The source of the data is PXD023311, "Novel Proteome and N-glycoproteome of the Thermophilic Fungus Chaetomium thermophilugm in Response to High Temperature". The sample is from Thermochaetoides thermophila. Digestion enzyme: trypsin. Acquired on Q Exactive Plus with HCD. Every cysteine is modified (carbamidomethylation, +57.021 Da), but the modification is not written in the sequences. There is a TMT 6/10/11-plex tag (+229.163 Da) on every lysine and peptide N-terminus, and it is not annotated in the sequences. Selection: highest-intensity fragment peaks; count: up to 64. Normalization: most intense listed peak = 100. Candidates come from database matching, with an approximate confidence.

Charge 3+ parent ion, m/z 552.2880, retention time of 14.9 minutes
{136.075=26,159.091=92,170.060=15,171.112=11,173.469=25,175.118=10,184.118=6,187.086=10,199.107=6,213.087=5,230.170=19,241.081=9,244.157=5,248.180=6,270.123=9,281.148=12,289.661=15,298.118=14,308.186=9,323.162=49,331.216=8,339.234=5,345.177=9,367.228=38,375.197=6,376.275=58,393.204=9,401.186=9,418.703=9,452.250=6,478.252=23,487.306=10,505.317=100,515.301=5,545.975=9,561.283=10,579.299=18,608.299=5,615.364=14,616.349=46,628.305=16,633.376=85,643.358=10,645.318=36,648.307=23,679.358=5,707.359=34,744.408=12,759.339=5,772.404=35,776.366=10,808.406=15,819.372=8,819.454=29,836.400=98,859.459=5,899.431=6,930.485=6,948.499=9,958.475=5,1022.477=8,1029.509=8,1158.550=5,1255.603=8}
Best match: TM[Oxidation]TQEWQEK
Assignment confidence: 99%
Next best: none in contention
Modified residues: oxidation on M2; Theoretical neutral mass: 1653.8438 Da; Bonds covered: 8 of 8; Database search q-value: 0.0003; Source protein: Cytochrome c oxidase polypeptide V (CTHT_0001220, G0RZ05); Protein positions: 124-132; Protein's organism: Chaetomium thermophilum; Order taken from the database: none
Interpreted peaks:
376.275  y1 +K
505.317  y2 +E
633.376  y3 +Q
819.454  y4 +W
948.499  y5 +E
393.204  y7^3 +TQ
331.216  b1 +T
478.252  b2 +M[Oxidation]
579.299  b3 +T
707.359  b4 +Q
836.400  b5 +E
1022.477  b6 +W
487.306  y2-18
244.157  y2-18^2
615.364  y3-18
616.349  y3-17
308.186  y3-18^2
930.485  y5-18
515.301  b3-64
643.358  b4-64
772.404  b5-64
819.372  b5-17
958.475  b6-64
679.358  a4
808.406  a5
159.091  imm. W
230.170  tag ion